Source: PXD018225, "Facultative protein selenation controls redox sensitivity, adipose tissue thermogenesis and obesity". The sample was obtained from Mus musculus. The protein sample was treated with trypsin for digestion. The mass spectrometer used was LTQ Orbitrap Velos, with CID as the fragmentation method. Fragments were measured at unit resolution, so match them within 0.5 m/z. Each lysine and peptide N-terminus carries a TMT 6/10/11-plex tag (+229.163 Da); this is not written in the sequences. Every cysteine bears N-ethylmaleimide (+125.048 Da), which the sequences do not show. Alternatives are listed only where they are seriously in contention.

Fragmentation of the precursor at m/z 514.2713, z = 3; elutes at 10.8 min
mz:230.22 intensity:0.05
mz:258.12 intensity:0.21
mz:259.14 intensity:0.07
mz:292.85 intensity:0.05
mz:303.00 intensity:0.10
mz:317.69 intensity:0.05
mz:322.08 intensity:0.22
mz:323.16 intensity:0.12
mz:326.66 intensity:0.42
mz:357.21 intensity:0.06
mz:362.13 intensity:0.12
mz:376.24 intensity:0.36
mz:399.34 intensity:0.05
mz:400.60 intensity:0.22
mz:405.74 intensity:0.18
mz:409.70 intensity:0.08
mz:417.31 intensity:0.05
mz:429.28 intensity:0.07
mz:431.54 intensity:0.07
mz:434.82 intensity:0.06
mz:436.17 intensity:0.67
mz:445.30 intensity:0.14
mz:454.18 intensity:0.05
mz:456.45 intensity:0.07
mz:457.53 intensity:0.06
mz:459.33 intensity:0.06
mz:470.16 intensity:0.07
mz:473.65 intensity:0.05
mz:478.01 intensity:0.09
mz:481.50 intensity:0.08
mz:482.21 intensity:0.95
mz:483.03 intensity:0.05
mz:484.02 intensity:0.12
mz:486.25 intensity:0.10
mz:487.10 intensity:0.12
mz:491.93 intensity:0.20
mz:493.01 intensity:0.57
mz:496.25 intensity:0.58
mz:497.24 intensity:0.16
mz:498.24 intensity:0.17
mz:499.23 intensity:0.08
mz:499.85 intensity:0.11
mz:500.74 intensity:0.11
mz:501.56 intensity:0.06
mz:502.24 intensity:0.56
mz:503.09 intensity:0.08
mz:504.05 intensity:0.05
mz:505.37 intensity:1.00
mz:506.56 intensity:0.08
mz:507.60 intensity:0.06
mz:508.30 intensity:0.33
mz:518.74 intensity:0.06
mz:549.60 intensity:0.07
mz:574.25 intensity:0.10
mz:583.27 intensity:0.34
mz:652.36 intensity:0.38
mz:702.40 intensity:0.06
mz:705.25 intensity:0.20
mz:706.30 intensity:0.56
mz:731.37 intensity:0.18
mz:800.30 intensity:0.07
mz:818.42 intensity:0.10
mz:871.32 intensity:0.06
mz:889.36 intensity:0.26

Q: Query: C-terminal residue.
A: That is lysine (K).

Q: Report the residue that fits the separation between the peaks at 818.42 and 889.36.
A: Gap: 70.94 | Match: alanine (A) | Residue mass: 71.04

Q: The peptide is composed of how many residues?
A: Residues: 10.

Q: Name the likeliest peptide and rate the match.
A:
1) AEATESAM(ox)EK	0.99

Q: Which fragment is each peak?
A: 376.24 is y1, 505.37 is y2, 652.36 is y3, 326.66 is y3(2+), 405.74 is y5(2+), 470.16 is y6(2+), 731.37 is b5, 818.42 is b6, 409.70 is b6(2+), 889.36 is b7, 445.30 is b7(2+), 518.74 is b8(2+), 583.27 is b9(2+), 357.21 is b5-18(2+), 436.17 is b7-18(2+), 574.25 is b9-18(2+) or a4, 508.30 is p-18(3+), 506.56 is y2 M+1

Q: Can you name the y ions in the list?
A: y1, y2, y3, y5 and y6.

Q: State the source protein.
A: Heterogeneous nuclear ribonucleoproteins A2/B1 (Hnrnpa2b1, A0ABA7IW04), residues 22 to 31.